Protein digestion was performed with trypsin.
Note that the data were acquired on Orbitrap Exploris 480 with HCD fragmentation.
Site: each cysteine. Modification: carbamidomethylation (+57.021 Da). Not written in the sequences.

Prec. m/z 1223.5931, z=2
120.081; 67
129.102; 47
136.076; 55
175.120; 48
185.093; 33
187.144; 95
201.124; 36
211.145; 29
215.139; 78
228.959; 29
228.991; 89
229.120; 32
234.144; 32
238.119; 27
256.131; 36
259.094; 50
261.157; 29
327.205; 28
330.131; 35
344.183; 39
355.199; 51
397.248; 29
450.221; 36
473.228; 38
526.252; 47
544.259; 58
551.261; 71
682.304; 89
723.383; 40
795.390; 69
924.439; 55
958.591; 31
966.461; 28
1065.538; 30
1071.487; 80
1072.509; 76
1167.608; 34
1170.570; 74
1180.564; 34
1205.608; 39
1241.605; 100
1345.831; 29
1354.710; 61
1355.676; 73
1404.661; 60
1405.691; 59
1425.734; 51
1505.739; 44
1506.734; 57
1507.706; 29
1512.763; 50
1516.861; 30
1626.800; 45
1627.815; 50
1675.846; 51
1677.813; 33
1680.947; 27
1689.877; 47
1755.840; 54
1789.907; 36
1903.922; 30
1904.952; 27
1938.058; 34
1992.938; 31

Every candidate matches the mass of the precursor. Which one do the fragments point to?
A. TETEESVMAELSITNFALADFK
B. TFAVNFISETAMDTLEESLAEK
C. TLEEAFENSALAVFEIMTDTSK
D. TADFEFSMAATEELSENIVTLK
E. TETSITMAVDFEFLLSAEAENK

Final answer: C, TLEEAFENSALAVFEIMTDTSK. b and y ion matches: 0 for A, 0 for B, 18 for C, 0 for D and 1 for E.

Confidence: secure
Labelled peaks: Imm-F 120.08; y1-H2O 129.10; a2 187.14; b2 215.14; y2 234.14; internal-EE 259.09; internal-EEA 330.13; b3 344.18; y4 450.22; b4 473.23; b5-H2O 526.25; b5 544.26; y5 551.26; y6 682.30; y7 795.39; y8 924.44; y9 1071.49; y10 1170.57; y11 1241.61; y12 1354.71; y13 1425.73; b14-NH3 1505.74; b14-NH3 13C 1506.73; y14 1512.76; y15 1626.80; y15 13C 1627.82; y16 1755.84